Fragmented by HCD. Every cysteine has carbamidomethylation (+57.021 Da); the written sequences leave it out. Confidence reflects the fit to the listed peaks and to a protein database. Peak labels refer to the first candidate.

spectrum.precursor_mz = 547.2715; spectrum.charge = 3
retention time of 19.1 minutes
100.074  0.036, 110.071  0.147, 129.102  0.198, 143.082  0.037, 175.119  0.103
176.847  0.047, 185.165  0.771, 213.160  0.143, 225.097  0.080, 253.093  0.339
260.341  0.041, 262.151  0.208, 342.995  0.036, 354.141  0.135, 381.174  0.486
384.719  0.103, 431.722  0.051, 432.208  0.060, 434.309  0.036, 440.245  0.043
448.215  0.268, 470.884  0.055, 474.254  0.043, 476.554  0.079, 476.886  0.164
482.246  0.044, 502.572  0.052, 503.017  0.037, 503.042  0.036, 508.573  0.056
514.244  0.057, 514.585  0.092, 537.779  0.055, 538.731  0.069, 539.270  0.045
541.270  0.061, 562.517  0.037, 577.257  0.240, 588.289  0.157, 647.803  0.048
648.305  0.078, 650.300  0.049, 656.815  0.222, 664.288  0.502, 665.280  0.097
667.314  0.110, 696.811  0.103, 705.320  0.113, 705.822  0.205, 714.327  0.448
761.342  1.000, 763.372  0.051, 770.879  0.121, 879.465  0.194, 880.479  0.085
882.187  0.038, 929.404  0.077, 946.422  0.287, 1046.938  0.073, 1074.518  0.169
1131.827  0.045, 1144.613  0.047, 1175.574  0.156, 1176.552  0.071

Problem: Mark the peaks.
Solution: 110.071 H immonium, 175.119 y1, 185.165 a2, 213.160 b2, 225.097 internal-DH-CO, 253.093 internal-DH, 262.151 y2, 354.141 internal-DHT, 381.174 y7^2, 431.722 b8-NH3^2, 448.215 y4, 476.554 y13^3, 541.270 parent-H2O^3, 577.257 y5, 588.289 y11^2, 648.305 y12-NH3^2, 656.815 y12^2, 664.288 y6, 705.320 y13-H2O^2, 705.822 y13-NH3^2, 714.327 y13^2, 761.342 y7, 879.465 b8, 929.404 y9-NH3, 946.422 y9, 1074.518 y10, 1175.574 y11

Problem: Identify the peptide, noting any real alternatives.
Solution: VIDHTKGQPSEGESR
Conf.: 0.99